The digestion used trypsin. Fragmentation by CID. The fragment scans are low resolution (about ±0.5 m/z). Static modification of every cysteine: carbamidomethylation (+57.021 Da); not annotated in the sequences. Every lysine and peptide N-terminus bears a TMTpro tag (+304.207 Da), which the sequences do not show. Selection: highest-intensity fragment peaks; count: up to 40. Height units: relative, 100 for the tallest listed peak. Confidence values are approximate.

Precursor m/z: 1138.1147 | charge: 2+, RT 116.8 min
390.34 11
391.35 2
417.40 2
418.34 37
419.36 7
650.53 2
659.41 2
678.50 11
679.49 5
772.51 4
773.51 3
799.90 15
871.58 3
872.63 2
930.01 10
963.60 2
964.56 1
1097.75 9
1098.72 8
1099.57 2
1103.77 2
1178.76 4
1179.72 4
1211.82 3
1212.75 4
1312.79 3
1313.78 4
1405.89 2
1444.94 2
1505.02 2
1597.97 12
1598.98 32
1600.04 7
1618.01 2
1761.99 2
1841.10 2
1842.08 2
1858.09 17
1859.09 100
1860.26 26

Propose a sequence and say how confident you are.
IPYPGMTNPEVIQNLER (99%)

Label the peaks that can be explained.
- 390.34: a1
- 417.40: y3
- 418.34: b1
- 419.36: b1+i
- 650.53: a3
- 659.41: y5
- 678.50: b3
- 679.49: b3+i
- 772.51: y6
- 773.51: y6+i
- 799.90: y14^2
- 871.58: y7
- 963.60: b6
- 1097.75: y9
- 1178.76: b8
- 1211.82: y10
- 1312.79: y11
- 1597.97: y14
- 1598.98: b12-18
- 1841.10: b14-18
- 1842.08: b14-17
- 1858.09: y16
- 1859.09: b14
- 1860.26: b14+i

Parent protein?
Tyrosine-protein kinase Lck (LCK, P06239), residues 439 to 455.

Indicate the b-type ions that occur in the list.
b1, b3, b6, b8 and b14.

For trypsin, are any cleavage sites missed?
No missed sites.

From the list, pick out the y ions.
y3, y5, y6, y7, y9, y10, y11, y14 and y16.